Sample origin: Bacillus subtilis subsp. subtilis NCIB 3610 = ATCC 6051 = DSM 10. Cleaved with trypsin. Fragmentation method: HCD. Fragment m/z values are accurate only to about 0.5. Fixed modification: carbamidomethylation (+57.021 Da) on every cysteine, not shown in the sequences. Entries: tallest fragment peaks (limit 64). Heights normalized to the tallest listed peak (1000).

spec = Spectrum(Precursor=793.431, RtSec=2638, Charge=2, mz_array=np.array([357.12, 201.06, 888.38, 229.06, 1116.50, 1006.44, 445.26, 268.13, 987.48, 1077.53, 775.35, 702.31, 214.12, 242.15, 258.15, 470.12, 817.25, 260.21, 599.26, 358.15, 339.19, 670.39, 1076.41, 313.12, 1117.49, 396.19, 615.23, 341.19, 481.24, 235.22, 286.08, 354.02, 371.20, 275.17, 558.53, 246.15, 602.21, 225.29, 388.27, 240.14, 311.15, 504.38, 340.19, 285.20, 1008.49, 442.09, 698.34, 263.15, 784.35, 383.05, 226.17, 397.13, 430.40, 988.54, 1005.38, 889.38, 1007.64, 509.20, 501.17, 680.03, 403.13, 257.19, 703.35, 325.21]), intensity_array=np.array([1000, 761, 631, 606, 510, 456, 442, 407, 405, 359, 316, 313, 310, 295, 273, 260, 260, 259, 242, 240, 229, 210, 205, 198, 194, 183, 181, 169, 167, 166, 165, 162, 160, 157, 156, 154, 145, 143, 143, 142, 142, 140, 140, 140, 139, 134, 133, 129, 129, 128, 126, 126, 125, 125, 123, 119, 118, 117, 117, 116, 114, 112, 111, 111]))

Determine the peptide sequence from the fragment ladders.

For precursor m/z 793.431 and charge 2+: neutral mass 1584.847 Da.

y series, reading in from the C-terminus, initial value water plus a proton (19.018):
y2 275.17: +256.15 = a gap consistent with K/Q + K/Q
y3 388.27: +113.10 = L/I
y4 445.26: +56.99 = G
y? 702.31: +257.05 = a gap that may be A + W, or C(+57.02) + P, or E + K/Q, or R + T (this step gives no order)
y? 817.25: +114.94 = D
y? 888.38: +71.13 = A
y? 987.48: +99.10 = V
y? 1116.50: +129.02 = E
From the end of the y ladder to the whole peptide (MH+): 469.35 = an open gap

b series, N-terminal end first, starting from the mass of a proton (1.007):
b2 229.06: +228.05 = a gap that may be D + L/I, or E + V, or M + P, or N + N (this step gives no order)
b3 357.12: +128.06 = K/Q
b4 470.12: +113.00 = L/I
b5 599.26: +129.14 = E
b6 698.34: +99.08 = V

These steps get as far as <228.05>(K/Q)LEVAD<257.05>GL<256.15>, leaving the gaps open. Leu and Ile weigh the same, so both are written L.

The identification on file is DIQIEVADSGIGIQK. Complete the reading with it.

228.05 = DI (calculated 228.111)
257.05 = SGI (calculated 257.138)
256.15 = QK (calculated 256.154)
The peptide's calculated mass is 1584.836 Da.

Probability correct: 99%
Fragment matches: a2 at 201.06, b2 at 229.06, y2 at 275.17, b3-H2O at 339.19, b3 at 357.12, b3+i at 358.15, y3-NH3 at 371.20, y3 at 388.27, y4 at 445.26, b4 at 470.12, b5 at 599.26, y6 or y12²⁺ at 615.23, a6 or y13-H2O²⁺ at 670.39, b6 at 698.34, y7 at 702.31, y7+i at 703.35, prec-H2O²⁺ at 784.35, y8 at 817.25, y9 at 888.38, y9+i at 889.38, y10 at 987.48, y10+i at 988.54, y11 at 1116.50, y11+i at 1117.49